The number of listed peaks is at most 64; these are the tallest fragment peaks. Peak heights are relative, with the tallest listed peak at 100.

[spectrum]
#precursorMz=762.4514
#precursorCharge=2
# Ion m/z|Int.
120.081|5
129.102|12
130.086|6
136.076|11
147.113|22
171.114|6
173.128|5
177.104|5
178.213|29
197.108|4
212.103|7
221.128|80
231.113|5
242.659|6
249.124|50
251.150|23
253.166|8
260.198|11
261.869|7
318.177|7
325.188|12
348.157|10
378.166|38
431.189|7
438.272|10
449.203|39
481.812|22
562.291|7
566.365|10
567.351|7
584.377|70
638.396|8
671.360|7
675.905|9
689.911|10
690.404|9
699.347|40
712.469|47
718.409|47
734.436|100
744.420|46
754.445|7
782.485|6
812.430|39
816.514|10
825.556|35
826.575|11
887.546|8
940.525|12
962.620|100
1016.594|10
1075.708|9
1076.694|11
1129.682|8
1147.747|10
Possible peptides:
1) TFEALHLKPNLLK | 0.99
Modified residues: none
Theoretical neutral mass: 1522.8871 Da
Error: +0.7 ppm
Matched intensity: 64%
Observed mass: 1522.888 Da
Fragment matches: 120.081 immonium F, 129.102 y_1-18, 130.086 y_1-17, 147.113 y_1, 212.103 internal PN, 221.128 a_2, 231.113 b_2-18, 249.124 b_2, 251.150 internal LH, 260.198 y_2, 325.188 internal PNL, 348.157 internal FEA, 378.166 b_3, 431.189 b_4-18, 438.272 internal PNLL, 449.203 b_4, 481.812 y_8(2+), 562.291 b_5, 567.351 y_5-17, 584.377 y_5, 638.396 y_11(2+), 699.347 b_6, 712.469 y_6, 812.430 b_7, 825.556 y_7, 940.525 b_8, 962.620 y_8, 1075.708 y_9

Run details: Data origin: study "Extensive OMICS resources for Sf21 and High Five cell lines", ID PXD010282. The study covers Spodoptera frugiperda and Trichoplusia ni. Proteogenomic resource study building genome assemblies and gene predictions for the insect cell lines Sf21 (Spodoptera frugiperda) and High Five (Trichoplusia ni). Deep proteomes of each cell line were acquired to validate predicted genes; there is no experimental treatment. Recorded for this sample: strain: High Five; material: cells; extract: tryptic peptides, high pH reversed-phase prefractionated; method: MaxQuant Andromeda peak list, HCD FTMS. The peptides come from proteins digested with trypsin. Processing: isotope clusters collapsed and converted to charge 1; other peaks left as measured.